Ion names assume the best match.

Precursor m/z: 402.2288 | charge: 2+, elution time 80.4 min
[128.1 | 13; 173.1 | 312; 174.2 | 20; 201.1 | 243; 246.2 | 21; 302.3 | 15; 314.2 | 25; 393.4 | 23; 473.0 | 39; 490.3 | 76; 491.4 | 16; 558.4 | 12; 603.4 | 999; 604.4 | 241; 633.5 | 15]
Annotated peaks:
246.2,y2+
490.3,y4+
603.4,y5+
201.1,b2+
314.2,b3+
558.4,b5+
173.1,a2+
393.4,precursor-H2O++
491.4,y4+ iso1
604.4,y5+ iso1
Best candidate: SIIDEVK (confidence 95%)
Mods: none; Calculated monoisotopic mass: 802.4436 Da; Share of listed intensity explained: 95%; Bonds covered: 3 of 6; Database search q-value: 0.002; Stretches of unproven order: S1-I2, D4-E5, V6-K7

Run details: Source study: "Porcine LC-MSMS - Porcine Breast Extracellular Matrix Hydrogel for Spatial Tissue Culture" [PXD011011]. The sample under study is from Sus scrofa domesticus. Sample conditions: material: decellularized breast fatty tissue extracellular matrix. Digested with trypsin. Instrument used: LTQ Orbitrap Elite. Fragment masses are of low resolution, good to about 0.5 m/z.